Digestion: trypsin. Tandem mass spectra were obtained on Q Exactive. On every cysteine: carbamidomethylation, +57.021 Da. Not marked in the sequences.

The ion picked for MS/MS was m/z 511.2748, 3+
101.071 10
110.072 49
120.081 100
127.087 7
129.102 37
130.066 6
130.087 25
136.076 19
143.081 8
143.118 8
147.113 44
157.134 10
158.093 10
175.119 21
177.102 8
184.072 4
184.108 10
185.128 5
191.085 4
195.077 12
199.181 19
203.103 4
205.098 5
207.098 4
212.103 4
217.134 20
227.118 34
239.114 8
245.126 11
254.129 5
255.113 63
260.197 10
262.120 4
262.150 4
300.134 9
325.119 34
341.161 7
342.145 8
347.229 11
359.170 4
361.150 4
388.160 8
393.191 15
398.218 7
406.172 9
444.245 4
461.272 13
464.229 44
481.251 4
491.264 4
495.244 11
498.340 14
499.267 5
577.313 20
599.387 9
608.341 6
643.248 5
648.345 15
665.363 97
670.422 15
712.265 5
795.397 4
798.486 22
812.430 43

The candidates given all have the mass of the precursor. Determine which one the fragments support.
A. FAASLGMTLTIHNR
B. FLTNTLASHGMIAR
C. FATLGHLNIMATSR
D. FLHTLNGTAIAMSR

FLHTLNGTAIAMSR, candidate D.

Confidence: 0.99
Fragment annotation:
mz,ion
110.072,H immonium
120.081,F immonium
158.093,y1-NH3
175.119,y1
245.126,y2-NH3
262.150,y2
393.191,y3
398.218,b3
464.229,y4
481.251,b4-H2O
499.267,b4
577.313,y5
648.345,y6
Apparently also in the isolation window: NPFGFNSLK [z=2] - y1 147.113, b2 212.103, y2 260.197, y3 347.229, b3 359.170, y4 461.272, y5 608.341, y6 665.363, y7 812.430